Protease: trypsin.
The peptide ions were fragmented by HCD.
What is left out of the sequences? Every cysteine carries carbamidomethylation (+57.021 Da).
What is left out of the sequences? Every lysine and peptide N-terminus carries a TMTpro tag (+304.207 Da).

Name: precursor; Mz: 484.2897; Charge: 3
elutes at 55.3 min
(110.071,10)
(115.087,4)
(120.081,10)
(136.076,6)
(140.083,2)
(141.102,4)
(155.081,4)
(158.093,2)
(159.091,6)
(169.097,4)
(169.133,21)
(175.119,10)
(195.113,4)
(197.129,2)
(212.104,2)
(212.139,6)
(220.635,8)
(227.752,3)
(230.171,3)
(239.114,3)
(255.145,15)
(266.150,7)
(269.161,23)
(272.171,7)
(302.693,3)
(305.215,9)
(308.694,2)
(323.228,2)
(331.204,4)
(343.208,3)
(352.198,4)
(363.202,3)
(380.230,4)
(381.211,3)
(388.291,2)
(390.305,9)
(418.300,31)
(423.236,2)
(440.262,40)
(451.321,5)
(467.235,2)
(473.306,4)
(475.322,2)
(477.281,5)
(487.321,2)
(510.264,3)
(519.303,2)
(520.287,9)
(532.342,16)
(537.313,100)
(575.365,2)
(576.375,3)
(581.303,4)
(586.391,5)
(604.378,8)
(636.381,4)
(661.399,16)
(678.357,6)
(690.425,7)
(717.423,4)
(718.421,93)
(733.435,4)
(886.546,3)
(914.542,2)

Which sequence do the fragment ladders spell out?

Precursor m/z = 484.2897, charge = 3+, neutral mass = 1449.847 Da.

In the y series, reading runs from the C-terminus and begins at water plus a proton (19.018):
y1 175.119: +156.101 = R
y2 272.171: +97.052 = P
y3 343.208: +71.037 = A
y4 440.262: +97.054 = P
y5 537.313: +97.051 = P
y6 636.381: +99.068 = V
y7 733.435: +97.054 = P
Gap between the last y ion and the whole peptide (MH+): 717.42 = a stretch of undetermined residues

b fragments, read from the N-terminus, starting with one proton (1.007):
b1 418.300: +417.293 = L/I with the terminal +304.21
b2 604.378: +186.078 = W
b3 661.399: +57.021 = G
b4 718.421: +57.022 = G
b6 914.542: +196.121 = perhaps P + V (order unknown)

matched_peptide = LWGGPVPPAPR; calculated_mass = 1449.842 Da. The mass differences alone cannot distinguish L from I.

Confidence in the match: high
Peaks accounted for: int(PA-CO) (141.102), int(GP) (155.081), y1-NH3+ (158.093), imm W (159.091), int(PA) (169.097), int(PV-CO) (169.133), y1+ (175.119), int(PP) (195.113), int(PV) (197.129), int(GGP) (212.104), y4++ (220.635), y2-NH3+ (255.145), int(PPA) (266.150), y5++ (269.161), y2+ (272.171), tag ion (305.215), y3+ (343.208), int(PPAP) (363.202), a1+ (390.305), b1+ (418.300), y4-NH3+ (423.236), y4+ (440.262), y5-NH3+ (520.287), y5+ (537.313), b2+ (604.378), y6+ (636.381), b3+ (661.399), a4+ (690.425), b4+ (718.421), y7+ (733.435), a6+ (886.546), b6+ (914.542)